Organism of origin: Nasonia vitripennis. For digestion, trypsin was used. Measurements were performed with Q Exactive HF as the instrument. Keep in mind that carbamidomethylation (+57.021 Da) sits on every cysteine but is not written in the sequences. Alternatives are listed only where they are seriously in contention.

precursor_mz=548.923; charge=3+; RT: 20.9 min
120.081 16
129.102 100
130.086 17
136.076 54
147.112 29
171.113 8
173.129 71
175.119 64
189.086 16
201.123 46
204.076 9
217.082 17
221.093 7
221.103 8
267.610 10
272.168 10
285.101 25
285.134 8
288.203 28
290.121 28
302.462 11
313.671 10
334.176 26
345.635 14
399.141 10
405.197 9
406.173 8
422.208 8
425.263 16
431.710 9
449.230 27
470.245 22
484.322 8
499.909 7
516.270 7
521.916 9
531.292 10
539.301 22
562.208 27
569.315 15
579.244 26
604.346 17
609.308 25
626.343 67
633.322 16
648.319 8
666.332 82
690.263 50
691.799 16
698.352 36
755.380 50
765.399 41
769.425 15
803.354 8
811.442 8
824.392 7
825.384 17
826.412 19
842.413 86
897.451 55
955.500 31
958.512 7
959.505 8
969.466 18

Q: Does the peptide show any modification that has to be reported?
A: Yes, it bears oxidation on M1.

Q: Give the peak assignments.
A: 175.119 y1, 288.203 y2, 425.263 y3, 539.301 y4, 626.343 y5, 313.671 y5 2+, 755.380 y6, 842.413 y7, 955.500 y8, 499.909 y12 3+, 285.101 b2, 399.141 b3, 562.208 b4, 690.263 b5, 345.635 b5 2+, 803.354 b6, 609.308 y5-NH3, 824.392 y7-H2O, 825.384 y7-NH3, 221.103 b2-CH4SO, 406.173 int. NYQ, 136.076 immonium Y

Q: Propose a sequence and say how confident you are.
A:
#1 M[Oxidation]HNYQLSESNHLR	99%